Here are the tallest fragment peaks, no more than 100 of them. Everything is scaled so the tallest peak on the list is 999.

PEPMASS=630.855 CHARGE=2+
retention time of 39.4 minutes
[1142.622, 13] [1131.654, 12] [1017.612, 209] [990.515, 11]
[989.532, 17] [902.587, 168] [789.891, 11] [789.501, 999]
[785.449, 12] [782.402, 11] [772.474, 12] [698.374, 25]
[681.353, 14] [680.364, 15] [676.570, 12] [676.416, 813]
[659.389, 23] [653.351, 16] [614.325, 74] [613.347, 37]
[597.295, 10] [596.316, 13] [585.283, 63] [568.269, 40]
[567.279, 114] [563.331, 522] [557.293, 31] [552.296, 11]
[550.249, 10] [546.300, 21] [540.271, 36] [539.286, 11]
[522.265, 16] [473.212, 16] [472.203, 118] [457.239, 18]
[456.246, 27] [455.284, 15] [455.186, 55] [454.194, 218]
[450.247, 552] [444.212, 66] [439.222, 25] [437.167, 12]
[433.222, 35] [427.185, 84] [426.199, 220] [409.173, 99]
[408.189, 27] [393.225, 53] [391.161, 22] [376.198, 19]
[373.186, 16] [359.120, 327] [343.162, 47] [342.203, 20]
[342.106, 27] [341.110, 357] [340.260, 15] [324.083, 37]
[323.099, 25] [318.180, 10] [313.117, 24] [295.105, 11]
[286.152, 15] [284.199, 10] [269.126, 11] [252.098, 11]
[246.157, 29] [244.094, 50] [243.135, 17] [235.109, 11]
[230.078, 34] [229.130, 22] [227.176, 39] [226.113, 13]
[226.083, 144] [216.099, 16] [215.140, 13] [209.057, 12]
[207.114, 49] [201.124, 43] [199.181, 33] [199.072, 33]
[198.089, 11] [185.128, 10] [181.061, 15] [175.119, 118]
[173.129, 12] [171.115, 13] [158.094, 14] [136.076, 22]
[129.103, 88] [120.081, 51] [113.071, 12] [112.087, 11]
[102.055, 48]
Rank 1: ENDILLIGFAR
How sure: confident, 99%
Modified residues: none; Monoisotopic mass: 1259.6874 Da; Protein: TonB-dependent receptor protein:Formate dehydrogenase, subunit FdhD (MMP1233, Q6LXW3); Position in protein: 214-224; Organism: Methanococcus maripaludis; Neutral mass: 1259.695 Da; Residues whose order the peaks leave open: none
Assignments:
m/z 789.501: y7
m/z 676.416: y6
m/z 450.247: y4
m/z 563.331: y5
m/z 341.110: b3-H2O
m/z 359.120: b3
m/z 454.194: b4-H2O
m/z 1017.612: y9
m/z 902.587: y8
m/z 226.083: b2-H2O
m/z 175.119: y1
m/z 472.203: b4
m/z 567.279: b5-H2O
m/z 444.212: a4
m/z 393.225: y3
m/z 120.081: immonium F
m/z 244.094: b2
m/z 102.055: a1
m/z 343.162: internal-NDI
m/z 227.176: internal-IL
m/z 433.222: y4-NH3
m/z 230.078: internal-ND
m/z 199.181: internal-IL-CO
m/z 246.157: y2
m/z 456.246: internal-NDIL
m/z 698.374: b6
m/z 659.389: y6-NH3
m/z 229.130: y2-NH3
m/z 546.300: y5-NH3
m/z 342.203: internal-DIL
m/z 376.198: y3-NH3
m/z 216.099: a2
m/z 340.260: internal-ILL
m/z 455.284: internal-DILL
m/z 680.364: b6-H2O
m/z 158.094: y1-NH3
m/z 681.353: b6-NH3
m/z 171.115: internal-IG
m/z 772.474: y7-NH3
m/z 1131.654: y10
m/z 112.087: immonium R-NH3
m/z 284.199: internal-LIG
m/z 318.180: internal-IGF

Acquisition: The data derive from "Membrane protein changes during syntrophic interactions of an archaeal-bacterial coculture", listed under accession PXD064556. The study covers Nitratidesulfovibrio vulgaris str. Hildenborough and Methanococcus maripaludis S2. Experimental condition: treatment: monoculture; material: whole cells; medium: CCMA medium, anaerobic, 37 °C; time: stationary phase. The proteins underwent trypsin digestion. Fragment spectra were generated by HCD and measured on Orbitrap Exploris 480.